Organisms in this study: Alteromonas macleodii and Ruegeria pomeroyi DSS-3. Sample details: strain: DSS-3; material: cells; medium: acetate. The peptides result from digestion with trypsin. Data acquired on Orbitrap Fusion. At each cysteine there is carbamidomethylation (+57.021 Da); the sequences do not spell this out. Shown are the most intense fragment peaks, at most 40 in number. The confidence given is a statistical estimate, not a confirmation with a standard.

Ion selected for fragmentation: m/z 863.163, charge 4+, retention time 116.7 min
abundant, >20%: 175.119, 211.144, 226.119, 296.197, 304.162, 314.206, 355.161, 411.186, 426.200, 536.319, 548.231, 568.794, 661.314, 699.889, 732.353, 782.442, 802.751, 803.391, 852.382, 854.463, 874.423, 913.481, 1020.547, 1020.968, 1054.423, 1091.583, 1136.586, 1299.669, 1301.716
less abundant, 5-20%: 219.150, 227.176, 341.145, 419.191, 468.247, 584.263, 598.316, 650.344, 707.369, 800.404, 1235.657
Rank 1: IGAGVEALAMPQEAAPPSEPTGADSDLAAALEDER - 90%
Mods: none
Formula: C145H233N39O56S
Calculated monoisotopic mass: 3448.6304 Da
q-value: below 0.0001
Protein match: WHEP-TRS domain-containing protein (SPO1866, Q5LSA2)
Protein's organism: Ruegeria pomeroyi
Peak assignments:
* 175.119 = y1
* 304.162 = y2
* 355.161 = PQE internal
* 411.186 = PPSE internal
* 419.191 = y3
* 426.200 = PQEA internal
* 548.231 = y4
* 598.316 = b7
* 661.314 = y5
* 732.353 = y6
* 782.442 = b9
* 803.391 = y7
* 874.423 = y8
* 913.481 = b10
* 1020.968 = y20^2